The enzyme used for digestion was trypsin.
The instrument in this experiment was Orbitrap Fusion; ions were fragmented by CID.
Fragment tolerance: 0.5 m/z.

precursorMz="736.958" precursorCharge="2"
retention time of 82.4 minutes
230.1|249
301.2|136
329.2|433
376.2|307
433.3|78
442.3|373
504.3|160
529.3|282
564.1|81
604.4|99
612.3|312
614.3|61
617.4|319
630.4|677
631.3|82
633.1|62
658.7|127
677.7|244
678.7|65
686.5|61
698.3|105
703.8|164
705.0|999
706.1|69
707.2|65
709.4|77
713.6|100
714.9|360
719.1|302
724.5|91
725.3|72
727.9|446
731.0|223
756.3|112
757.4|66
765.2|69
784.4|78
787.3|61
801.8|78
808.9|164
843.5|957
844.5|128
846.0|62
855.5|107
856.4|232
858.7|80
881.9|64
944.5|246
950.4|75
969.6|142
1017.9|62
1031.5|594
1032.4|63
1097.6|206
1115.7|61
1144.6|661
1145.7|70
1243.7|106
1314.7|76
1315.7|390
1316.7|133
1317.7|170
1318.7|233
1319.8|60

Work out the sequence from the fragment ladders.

The uncharged mass of the precursor at m/z 736.958 (2+) is 1471.901 Da.

Starting from water plus a proton (19.018), the y series reads from the C-terminus:
y1 376.2: +357.2 = K(+229.16)
y2 504.3: +128.1 = Q
y3 617.4: +113.1 = L/I
y5 843.5: +226.1 = a gap that could be E + P, or L/I + L/I
y6 944.5: +101.0 = T
y7 1031.5: +87.0 = S
y8 1144.6: +113.1 = L/I
Intact peptide (MH+) less the final y ion: 328.3 = V with the terminal +229.16

b series, N-terminal residue first, counted from a proton (1.007):
b1 329.2: +328.2 = V with the terminal +229.16
b2 442.3: +113.1 = L/I
b3 529.3: +87.0 = S
b4 630.4: +101.1 = T
b6 856.4: +226.0 = a gap that could be E + P, or L/I + L/I
b7 969.6: +113.2 = L/I
b8 1097.6: +128.0 = Q
Last b -> MH+ - H2O (whole peptide): 357.3 = K(+229.16)

These singly charged ions give only part of the sequence: (tmt)-VLST{226.0}LQK(tmt). L is written for L/I.

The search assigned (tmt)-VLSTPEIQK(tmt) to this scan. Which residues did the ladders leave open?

226.0 Da is PE, whose residues add up to 226.095.
Total: 1471.902 Da calculated, 1471.901 Da from the precursor.

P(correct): 99%
Marked peaks:
- 376.2: y1
- 504.3: y2
- 617.4: y3
- 843.5: y5
- 944.5: y6
- 1031.5: y7
- 1144.6: y8
- 329.2: b1
- 442.3: b2
- 529.3: b3
- 630.4: b4
- 856.4: b6
- 969.6: b7
- 1097.6: b8
- 612.3: b4-H2O
- 709.4: b5-H2O
- 301.2: a1
- 727.9: prec-H2O++
- 631.3: b4 13C
- 844.5: y5 13C
- 1032.4: y7 13C
- 1145.7: y8 13C